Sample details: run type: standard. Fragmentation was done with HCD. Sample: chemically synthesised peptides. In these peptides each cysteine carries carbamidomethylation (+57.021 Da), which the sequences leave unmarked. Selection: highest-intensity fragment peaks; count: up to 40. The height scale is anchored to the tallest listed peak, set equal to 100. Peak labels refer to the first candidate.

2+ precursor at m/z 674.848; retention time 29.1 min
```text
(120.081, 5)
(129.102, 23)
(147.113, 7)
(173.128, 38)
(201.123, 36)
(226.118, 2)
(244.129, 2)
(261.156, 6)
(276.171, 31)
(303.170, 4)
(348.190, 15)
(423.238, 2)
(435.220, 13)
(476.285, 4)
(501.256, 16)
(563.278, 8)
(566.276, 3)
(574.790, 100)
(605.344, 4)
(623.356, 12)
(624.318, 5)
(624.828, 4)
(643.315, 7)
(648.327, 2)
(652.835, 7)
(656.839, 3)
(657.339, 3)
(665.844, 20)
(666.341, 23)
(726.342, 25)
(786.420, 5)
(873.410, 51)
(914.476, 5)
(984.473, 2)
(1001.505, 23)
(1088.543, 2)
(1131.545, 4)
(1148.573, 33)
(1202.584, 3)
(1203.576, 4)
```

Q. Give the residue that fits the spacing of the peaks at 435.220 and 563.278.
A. Gap of 128.058 observed, consistent with residue mass 128.059 for glutamine (Q).

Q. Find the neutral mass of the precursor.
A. 1347.681 Da = 2 × (m/z − 1.00728).

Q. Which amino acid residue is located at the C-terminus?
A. K, that is, lysine.

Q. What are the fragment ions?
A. 147.113 y1 +K, 261.156 y2 +N, 435.220 y4 +SS, 563.278 y5 +Q, 726.342 y6 +Y, 873.410 y7 +F, 1148.573 y9 +FK, 574.790 y9++, 201.123 b2 +TV, 348.190 b3 +F, 476.285 b4 +K, 623.356 b5 +F, 786.420 b6 +Y, 914.476 b7 +Q, 1001.505 b8 +S, 501.256 b8++, 1088.543 b9 +S, 1202.584 b10 +N, 129.102 y1-H2O, 244.129 y2-NH3, 1131.545 y9-NH3, 566.276 y9-NH3++, 605.344 b5-H2O, 173.128 a2, 665.844 precursor-H2O++, 666.341 precursor-NH3++, 276.171 internal-FK, 423.238 internal-FKF, 120.081 F immonium

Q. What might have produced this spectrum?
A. TVFKFYQSSNK (prob. 99%)

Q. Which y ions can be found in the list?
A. y1, y2, y4, y5, y6, y7 and y9.

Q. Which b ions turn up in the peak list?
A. b2, b3, b4, b5, b6, b7, b8, b9 and b10.

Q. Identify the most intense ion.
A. The peak at m/z 574.790 is the ion y9++, which here means the last 9 residues (FKFYQSSNK), charge 2+.